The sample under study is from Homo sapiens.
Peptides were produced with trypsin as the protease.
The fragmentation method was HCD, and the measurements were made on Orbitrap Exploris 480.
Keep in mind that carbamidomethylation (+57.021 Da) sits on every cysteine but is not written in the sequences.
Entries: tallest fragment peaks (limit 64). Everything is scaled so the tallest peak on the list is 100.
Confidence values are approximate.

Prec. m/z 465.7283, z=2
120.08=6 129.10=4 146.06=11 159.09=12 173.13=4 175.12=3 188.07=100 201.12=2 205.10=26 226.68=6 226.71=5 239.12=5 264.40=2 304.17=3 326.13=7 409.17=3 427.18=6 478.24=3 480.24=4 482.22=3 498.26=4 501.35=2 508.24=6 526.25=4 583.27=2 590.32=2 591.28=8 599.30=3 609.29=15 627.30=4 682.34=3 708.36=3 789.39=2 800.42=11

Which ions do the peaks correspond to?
[(205.10, "y1"), (304.17, "y2"), (326.13, "b3"), (427.18, "b4"), (526.25, "b5"), (627.30, "b6"), (409.17, "b4-H2O"), (508.24, "b5-H2O"), (609.29, "b6-H2O"), (708.36, "b7-H2O"), (498.26, "a5"), (599.30, "a6"), (159.09, "imm(W)")]

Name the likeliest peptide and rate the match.
MGHTVTVW (prob. 99%)

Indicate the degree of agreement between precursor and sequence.
Calc. m/z 465.7287, error -0.9 ppm.

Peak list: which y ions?
y1 and y2.

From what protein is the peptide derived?
Cytokine-like nuclear factor N-PAC (GLYR1, Q49A26), residues 289 to 296.